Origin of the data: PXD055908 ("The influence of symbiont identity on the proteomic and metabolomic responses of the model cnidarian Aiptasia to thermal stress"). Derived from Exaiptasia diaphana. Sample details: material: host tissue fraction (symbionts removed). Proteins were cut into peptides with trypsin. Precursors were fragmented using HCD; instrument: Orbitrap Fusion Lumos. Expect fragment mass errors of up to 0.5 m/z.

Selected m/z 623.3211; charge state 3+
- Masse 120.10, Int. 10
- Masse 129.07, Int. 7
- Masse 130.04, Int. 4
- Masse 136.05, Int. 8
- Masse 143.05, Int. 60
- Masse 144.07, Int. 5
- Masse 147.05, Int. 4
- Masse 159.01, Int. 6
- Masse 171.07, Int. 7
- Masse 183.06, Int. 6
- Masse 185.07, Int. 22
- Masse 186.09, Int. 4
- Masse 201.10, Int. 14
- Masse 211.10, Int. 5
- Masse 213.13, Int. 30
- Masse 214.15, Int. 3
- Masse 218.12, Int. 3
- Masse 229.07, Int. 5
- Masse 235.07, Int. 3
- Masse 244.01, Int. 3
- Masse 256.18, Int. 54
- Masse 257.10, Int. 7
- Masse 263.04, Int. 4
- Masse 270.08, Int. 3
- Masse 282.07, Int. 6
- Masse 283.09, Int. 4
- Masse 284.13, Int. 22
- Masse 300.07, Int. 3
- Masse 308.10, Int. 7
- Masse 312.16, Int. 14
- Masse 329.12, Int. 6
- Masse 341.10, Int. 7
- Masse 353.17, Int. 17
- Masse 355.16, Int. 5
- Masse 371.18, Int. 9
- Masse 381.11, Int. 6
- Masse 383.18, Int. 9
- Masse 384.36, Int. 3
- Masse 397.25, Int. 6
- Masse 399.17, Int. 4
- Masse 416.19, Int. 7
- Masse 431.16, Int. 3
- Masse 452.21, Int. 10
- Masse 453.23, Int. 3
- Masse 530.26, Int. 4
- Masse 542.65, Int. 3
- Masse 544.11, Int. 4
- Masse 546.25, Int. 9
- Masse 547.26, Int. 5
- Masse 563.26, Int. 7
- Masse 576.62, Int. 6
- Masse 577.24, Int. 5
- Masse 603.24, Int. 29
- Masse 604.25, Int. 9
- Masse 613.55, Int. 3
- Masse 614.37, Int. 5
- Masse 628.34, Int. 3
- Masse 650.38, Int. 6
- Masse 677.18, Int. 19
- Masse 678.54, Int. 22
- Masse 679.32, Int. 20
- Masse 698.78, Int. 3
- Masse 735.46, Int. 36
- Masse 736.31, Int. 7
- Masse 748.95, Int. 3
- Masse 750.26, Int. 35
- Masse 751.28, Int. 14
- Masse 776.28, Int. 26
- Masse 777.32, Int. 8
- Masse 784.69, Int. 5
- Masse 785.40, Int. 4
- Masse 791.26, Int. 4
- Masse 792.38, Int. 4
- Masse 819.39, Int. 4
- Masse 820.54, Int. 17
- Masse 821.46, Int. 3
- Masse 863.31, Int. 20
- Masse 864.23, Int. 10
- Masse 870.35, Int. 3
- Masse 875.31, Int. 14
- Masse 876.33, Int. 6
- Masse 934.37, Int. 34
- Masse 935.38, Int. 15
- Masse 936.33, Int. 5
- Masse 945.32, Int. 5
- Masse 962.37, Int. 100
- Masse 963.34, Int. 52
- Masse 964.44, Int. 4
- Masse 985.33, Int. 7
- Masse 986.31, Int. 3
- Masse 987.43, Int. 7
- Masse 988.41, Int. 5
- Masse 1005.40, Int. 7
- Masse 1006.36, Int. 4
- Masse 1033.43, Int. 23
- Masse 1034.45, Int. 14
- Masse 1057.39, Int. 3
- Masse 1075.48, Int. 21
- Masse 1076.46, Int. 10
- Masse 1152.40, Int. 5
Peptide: EVAVIGFFADKE(+57.02)SEAAK
Assignment confidence: 50%
Competing matches: EVAVIGFFADKESE(+57.02)AAK 10%; EVAVIGFFADK(+57.02)ESEAAK 10%; other 30%
Too few site-determining ions to place the modification firmly.
Identified fragments for the leading candidate:
ion	m/z
F immonium	120.10
y1	147.05
a2 or y2-NH3	201.10
y2	218.12
b2	229.07
b3-H2O	282.07
b3	300.07
y8+++	312.16
a4	371.18
b4-H2O	381.11
b4	399.17
y11++	650.38
y12++	678.54
y13++	735.46
y7	819.39
y15++	820.54
b8	863.31
b8 isotope	864.23
y8 or b9	934.37
y9	1005.40
y9 isotope	1006.36
y10	1152.40